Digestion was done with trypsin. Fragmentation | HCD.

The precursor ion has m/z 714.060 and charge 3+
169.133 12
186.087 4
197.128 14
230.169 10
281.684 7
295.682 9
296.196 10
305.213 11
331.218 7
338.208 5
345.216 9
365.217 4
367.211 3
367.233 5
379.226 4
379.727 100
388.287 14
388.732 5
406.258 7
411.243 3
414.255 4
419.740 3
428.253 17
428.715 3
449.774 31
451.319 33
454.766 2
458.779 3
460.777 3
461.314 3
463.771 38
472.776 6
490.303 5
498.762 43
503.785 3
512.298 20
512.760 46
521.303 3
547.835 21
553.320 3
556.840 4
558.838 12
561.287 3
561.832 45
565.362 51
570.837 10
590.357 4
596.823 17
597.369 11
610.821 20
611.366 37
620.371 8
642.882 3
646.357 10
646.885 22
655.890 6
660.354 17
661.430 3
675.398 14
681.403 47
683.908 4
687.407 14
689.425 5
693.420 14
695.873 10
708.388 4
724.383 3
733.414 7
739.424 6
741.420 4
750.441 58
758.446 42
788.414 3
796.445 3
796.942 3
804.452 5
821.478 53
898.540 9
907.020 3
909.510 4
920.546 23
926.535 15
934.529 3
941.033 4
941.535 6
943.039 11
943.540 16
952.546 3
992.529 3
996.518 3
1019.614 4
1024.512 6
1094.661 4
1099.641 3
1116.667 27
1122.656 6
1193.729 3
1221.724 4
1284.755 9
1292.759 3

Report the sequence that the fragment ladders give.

The neutral mass is 2139.158 Da for the 3+ precursor at m/z 714.060.

y series | from C-terminus | start H2O + H+ (19.018):
y1 451.319: +432.301 = K(+304.21)
y2 565.362: +114.043 = N
y3 693.420: +128.058 = Q
y4 750.441: +57.021 = G
y5 821.478: +71.037 = A
y6 920.546: +99.068 = V
y7 1019.614: +99.068 = V
y8 1116.667: +97.053 = P
y10 1284.755: +168.088 = a gap that could be A + P
Interval from the last y ion to the full peptide (MH+): 855.41 = a gap (residues unknown)

b ladder as read from the N-terminus, with a proton (1.007) as the base:
b1 461.314: +460.307 = R with the terminal +304.21
b2 590.357: +129.043 = E
b3 689.425: +99.068 = V
b 1024.512: +335.087 = a gap (residues unknown)

From b 689.425, y 1284.755 and the neutral mass: 166.99 = S(+79.97)

Sequence with mass gaps: [TMTpro]-REVS[Phospho]{168.088}PVVAGQNK[TMTpro].

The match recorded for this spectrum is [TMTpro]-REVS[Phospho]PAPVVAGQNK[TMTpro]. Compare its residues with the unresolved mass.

Gap 168.088 -> PA (168.090)
Whole peptide: calculated 2139.170 Da, measured 2139.158.

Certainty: 0.99
Peak labels: 451.319: y1 | 565.362: y2 | 693.420: y3 | 750.441: y4 | 821.478: y5 | 411.243: y5^2+ | 920.546: y6 | 460.777: y6^2+ | 1019.614: y7 | 1116.667: y8 | 558.838: y8^2+ | 1284.755: y10 | 642.882: y10^2+ | 461.314: b1 | 590.357: b2 | 295.682: b2^2+ | 689.425: b3 | 345.216: b3^2+ | 428.715: b4^2+ | 1024.512: b6 | 512.760: b6^2+ | 561.287: b7^2+ | 610.821: b8^2+ | 660.354: b9^2+ | 695.873: b10^2+ | 724.383: b11^2+ | 788.414: b12^2+ | 733.414: y4-17 | 367.211: y4-17^2+ | 804.452: y5-17 | 1099.641: y8-17 | 758.446: b4-98 | 379.727: b4-98^2+ | 428.253: b5-98^2+ | 926.535: b6-98 | 463.771: b6-98^2+ | 512.298: b7-98^2+ | 1122.656: b8-98 | 561.832: b8-98^2+ | 1221.724: b9-98 | 611.366: b9-98^2+ | 1292.759: b10-98 | 646.885: b10-98^2+ | 675.398: b11-98^2+ | 739.424: b12-98^2+ | 796.445: b13-98^2+ | 661.430: a3 | 996.518: a6 | 681.403: p-98^3+ | 708.388: p-17^3+ | 169.133: internal-PV-28 | 186.087: internal-GQ | 197.128: internal-PV | 296.196: internal-PVV | 365.217: internal-PAPV | 367.233: internal-APVV | 305.213: tag ion | 796.942: b13-98^2+ 13C